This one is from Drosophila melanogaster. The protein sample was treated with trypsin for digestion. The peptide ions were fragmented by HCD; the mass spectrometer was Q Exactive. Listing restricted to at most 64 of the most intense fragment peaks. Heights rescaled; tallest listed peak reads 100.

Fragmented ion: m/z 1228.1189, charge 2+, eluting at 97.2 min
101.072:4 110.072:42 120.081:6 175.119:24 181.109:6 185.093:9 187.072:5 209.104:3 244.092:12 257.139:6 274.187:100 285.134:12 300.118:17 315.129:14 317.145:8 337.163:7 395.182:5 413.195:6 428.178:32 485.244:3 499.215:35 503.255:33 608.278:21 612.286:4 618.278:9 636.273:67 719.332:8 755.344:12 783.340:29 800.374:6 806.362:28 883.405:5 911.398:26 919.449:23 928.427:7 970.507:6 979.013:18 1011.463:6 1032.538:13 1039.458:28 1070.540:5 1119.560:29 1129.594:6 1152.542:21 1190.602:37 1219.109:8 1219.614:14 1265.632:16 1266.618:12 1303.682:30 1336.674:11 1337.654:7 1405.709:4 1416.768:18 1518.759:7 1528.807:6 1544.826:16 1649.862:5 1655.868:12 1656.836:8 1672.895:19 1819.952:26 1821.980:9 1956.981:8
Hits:
1) (ac)-AADQAHFQQLLASLLSTDNDVR (99%)
Elemental formula: C105H167N31O37
Monoisotopic mass: 2454.2139 Da
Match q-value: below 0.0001
Protein's organism: Drosophila melanogaster
Measured neutral mass: 2454.223 Da
Residues whose order the peaks leave open: A1-A2, N19-D20
Fragment annotation: 175.119 (y1) | 274.187 (y2) | 503.255 (y4) | 618.278 (y5) | 719.332 (y6) | 806.362 (y7) | 919.449 (y8) | 1032.538 (y9) | 1119.560 (y10) | 1190.602 (y11) | 1303.682 (y12) | 1416.768 (y13) | 1544.826 (y14) | 1672.895 (y15) | 1819.952 (y16) | 979.013 (y17 2+) | 185.093 (b2) | 300.118 (b3) | 428.178 (b4) | 499.215 (b5) | 636.273 (b6) | 783.340 (b7) | 911.398 (b8) | 1039.458 (b9) | 1152.542 (b10) | 1265.632 (b11) | 1336.674 (b12) | 1649.862 (b15) | 485.244 (y4-H2O) | 1655.868 (y15-NH3) | 970.507 (y17-NH3 2+) | 1518.759 (b14-H2O) | 608.278 (a6) | 755.344 (a7) | 883.405 (a8) | 1011.463 (a9) | 1219.109 (prec-H2O 2+) | 181.109 (internal AH-CO) | 187.072 (internal AD) | 209.104 (internal AH) | 244.092 (internal DQ) | 257.139 (internal HF-CO) | 285.134 (internal HF) | 315.129 (internal ADQ) | 337.163 (internal QAH) | 413.195 (internal HFQ) | 101.072 (immonium Q) | 110.072 (immonium H) | 120.081 (immonium F) | 1219.614 (prec-H2O 2+ isotope)